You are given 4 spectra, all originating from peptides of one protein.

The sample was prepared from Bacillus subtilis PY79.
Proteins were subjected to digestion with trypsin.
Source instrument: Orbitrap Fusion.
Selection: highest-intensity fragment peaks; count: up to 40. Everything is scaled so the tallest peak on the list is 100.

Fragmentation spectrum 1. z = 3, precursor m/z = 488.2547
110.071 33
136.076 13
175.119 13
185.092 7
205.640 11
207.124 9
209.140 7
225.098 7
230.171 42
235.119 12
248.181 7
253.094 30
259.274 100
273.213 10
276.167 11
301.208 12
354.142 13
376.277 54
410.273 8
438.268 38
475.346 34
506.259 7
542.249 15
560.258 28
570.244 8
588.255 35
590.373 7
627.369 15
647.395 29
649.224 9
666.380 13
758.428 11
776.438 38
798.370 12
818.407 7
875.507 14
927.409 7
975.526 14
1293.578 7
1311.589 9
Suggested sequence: DHTPHVEGDVK[TMT6plex] [0.99]
Fragment assignments: 110.071: Imm-H; 207.124: internal-PH-28; 225.098: a2; 230.171: intact tag; 235.119: internal-PH; 253.094: b2; 354.142: b3; 376.277: y1; 475.346: y2; 560.258: a5; 570.244: b5-18; 588.255: b5; 590.373: y3; 647.395: y4; 758.428: y5-18; 776.438: y5; 875.507: y6

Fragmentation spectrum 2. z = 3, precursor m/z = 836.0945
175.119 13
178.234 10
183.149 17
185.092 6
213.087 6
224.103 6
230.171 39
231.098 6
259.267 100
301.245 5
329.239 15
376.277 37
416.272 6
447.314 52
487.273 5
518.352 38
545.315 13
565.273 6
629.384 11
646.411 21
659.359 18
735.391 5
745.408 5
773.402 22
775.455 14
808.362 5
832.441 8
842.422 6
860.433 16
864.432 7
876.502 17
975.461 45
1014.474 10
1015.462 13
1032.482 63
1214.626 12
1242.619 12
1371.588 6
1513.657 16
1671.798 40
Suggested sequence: [TMT6plex]-VSENNSN[Deamidated]GPIGTTETEQAAK[TMT6plex] [0.99]
Fragment assignments: 213.087: internal-TE-18; 230.171: intact tag; 231.098: internal-TE; 301.245: a1; 329.239: b1; 376.277: y1; 416.272: b2; 447.314: y2; 518.352: y3; 545.315: b3; 629.384: y4-17; 646.411: y4; 659.359: b4; 745.408: a5; 773.402: b5; 775.455: y5; 832.441: a6; 842.422: b6-18; 860.433: b6; 876.502: y6; 975.461: b7; 1014.474: b8-18; 1015.462: b8-17; 1032.482: b8; 1214.626: a10; 1242.619: b10

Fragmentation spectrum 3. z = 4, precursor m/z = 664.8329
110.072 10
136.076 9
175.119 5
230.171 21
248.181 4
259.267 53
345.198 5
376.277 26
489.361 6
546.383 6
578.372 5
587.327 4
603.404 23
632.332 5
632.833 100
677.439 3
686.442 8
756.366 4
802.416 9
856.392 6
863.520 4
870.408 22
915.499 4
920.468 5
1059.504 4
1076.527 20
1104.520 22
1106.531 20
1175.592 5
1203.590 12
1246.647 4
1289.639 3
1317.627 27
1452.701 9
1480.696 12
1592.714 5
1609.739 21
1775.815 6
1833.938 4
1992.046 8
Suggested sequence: VDRAEGQNPHVNYEPSIM[Oxidation]GGLK[TMT6plex] [0.90]
Fragment assignments: 110.072: Imm-H; 136.076: Imm-Y; 230.171: intact tag; 376.277: y1; 489.361: y2; 546.383: y3; 603.404: y4; 686.442: y5-64; 756.366: b7; 863.520: y6; 870.408: b8; 1076.527: a10; 1104.520: b10; 1175.592: a11; 1203.590: b11; 1289.639: a12; 1317.627: b12; 1452.701: a13; 1480.696: b13; 1592.714: b14-17; 1609.739: b14; 1775.815: b16-18

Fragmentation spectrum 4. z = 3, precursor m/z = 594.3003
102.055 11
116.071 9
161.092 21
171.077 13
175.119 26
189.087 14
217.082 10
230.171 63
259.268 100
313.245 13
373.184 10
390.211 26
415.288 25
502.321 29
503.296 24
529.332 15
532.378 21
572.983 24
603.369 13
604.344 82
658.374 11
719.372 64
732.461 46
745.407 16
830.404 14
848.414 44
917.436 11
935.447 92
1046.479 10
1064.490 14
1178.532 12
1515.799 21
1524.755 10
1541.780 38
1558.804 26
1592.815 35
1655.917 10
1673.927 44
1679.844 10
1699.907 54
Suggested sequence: TSGK[TMT6plex]NESEDTLTNR [0.99]
Fragment assignments: 102.055: Imm-E; 161.092: a2; 171.077: b2-18; 175.119: y1; 189.087: b2; 217.082: internal-ES; 230.171: intact tag; 373.184: y3-17; 390.211: y3; 415.288: internal-GK[TMT6plex]; 502.321: internal-SGK[TMT6plex]; 503.296: y4; 529.332: internal-GK[TMT6plex]N; 603.369: b4; 604.344: y5; 658.374: internal-GK[TMT6plex]NE; 719.372: y6; 830.404: y7-18; 848.414: y7; 917.436: y8-18; 935.447: y8; 1046.479: y9-18; 1064.490: y9; 1178.532: y10; 1592.815: y12; 1679.844: y13

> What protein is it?
Catalase X (katX, P94377).

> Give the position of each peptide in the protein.
TSGKNESEDTLTNR (25-38), VDRAEGQNPHVNYEPSIMGGLK (408-429), DHTPHVEGDVK (437-447), VSENNSNGPIGTTETEQAAK (516-535).

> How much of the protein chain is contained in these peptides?
The covered part amounts to 67 of 547 residues (12%).